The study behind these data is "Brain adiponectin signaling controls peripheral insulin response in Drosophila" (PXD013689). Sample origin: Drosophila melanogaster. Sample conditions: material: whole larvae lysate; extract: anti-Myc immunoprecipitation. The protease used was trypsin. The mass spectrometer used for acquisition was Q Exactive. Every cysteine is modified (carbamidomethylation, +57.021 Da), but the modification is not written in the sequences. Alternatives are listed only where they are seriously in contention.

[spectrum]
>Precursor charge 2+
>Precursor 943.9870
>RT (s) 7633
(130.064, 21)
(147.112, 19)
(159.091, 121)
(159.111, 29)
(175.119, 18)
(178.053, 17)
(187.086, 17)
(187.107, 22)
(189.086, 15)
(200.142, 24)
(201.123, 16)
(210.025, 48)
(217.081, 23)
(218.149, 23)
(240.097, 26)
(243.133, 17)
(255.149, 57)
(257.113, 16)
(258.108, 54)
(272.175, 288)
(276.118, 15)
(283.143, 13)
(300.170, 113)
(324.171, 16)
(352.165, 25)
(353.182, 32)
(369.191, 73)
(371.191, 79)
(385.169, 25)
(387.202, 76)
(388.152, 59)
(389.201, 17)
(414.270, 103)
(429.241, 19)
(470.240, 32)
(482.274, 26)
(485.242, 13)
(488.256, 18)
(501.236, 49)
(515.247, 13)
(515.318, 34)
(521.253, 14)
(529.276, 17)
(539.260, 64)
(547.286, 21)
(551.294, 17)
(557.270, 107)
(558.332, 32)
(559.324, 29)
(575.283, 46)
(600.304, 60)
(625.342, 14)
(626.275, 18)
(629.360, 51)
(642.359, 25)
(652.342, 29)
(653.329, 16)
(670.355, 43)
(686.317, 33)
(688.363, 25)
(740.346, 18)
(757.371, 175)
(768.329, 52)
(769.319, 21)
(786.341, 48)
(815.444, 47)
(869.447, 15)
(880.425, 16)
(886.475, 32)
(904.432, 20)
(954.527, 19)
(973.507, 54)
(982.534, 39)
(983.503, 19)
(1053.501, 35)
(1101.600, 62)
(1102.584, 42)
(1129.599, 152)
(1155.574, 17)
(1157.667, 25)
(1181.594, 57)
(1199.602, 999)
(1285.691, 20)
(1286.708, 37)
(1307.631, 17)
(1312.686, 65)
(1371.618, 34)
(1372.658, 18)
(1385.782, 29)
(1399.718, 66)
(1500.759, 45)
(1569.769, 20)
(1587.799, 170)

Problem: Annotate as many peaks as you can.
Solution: 147.11: y1 +K; 218.15: y2 +A; 414.27: y4 +PV; 515.32: y5 +T; 629.36: y6 +N; 815.44: y7 +W; 886.48: y8 +A; 973.51: y9 +S; 1199.60: y11 +PE; 600.30: y11++; 1312.69: y12 +I; 1399.72: y13 +S; 1500.76: y14 +T; 1587.80: y15 +S; 300.17: b2 +WI; 387.20: b3 +S; 575.28: b5 +TS; 688.36: b6 +I; 1372.66: b12; 201.12: y2-NH3; 869.45: y8-NH3; 1181.59: y11-H2O; 369.19: b3-H2O; 470.24: b4-H2O; 557.27: b5-H2O; 670.36: b6-H2O; 272.18: a2; 547.29: a5; 189.09: internal ST; 217.08: internal ES; 258.11: internal STS-H2O; 276.12: internal STS; 385.17: internal PESA; 389.20: internal ISTS; 159.09: immonium W

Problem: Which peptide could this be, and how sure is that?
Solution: WISTSIPESAWNTPVAK
Estimated confidence: firm

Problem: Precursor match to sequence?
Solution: From the calculated m/z, 943.9860, an error of +1.1 ppm follows.